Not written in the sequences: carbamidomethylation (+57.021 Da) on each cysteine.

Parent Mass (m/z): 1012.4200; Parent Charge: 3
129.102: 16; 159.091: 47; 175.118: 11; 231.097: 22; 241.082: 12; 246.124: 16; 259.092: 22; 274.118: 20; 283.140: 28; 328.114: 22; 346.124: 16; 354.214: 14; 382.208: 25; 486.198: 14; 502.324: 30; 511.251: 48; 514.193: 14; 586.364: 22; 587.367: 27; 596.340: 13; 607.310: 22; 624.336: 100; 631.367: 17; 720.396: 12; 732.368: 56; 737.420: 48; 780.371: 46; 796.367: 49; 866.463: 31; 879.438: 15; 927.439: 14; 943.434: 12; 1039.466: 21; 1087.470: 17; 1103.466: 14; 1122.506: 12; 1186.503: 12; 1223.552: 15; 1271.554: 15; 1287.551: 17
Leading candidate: EESWEDM(+15.99)KGDKWYTM(+15.99)CFPFEMTR (confidence 55%); or EESWEDMKGDKWYTM(+15.99)CFPFEM(+15.99)TR (confidence 25%); or EESWEDM(+15.99)KGDKWYTMCFPFEM(+15.99)TR (confidence 10%)
Positional isomers that this scan does not fully resolve.
Source protein: Uncharacterized protein (CUB97_08005, A0A2D3M5J7)
Location: 408-430
Measured neutral mass: 3034.238 Da
Peaks accounted for (first sequence):
m/z 159.09: imm. W
m/z 175.12: y_1
m/z 231.10: a_2
m/z 241.08: b_2-H2O
m/z 259.09: b_2
m/z 328.11: b_3-H2O
m/z 346.12: b_3
m/z 514.19: b_4-H2O
m/z 780.37: y_6
m/z 927.44: y_7
m/z 1087.47: y_8
m/z 1271.55: y_10-CH4SO
m/z 1287.55: b_11-CH4SO

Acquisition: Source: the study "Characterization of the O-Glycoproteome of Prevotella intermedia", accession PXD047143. The analysed material came from Prevotella intermedia ATCC 25611 = DSM 20706. Experimental condition: strain: ATCC 25611. Proteolysis: trypsin. Instrument: Orbitrap Fusion Lumos.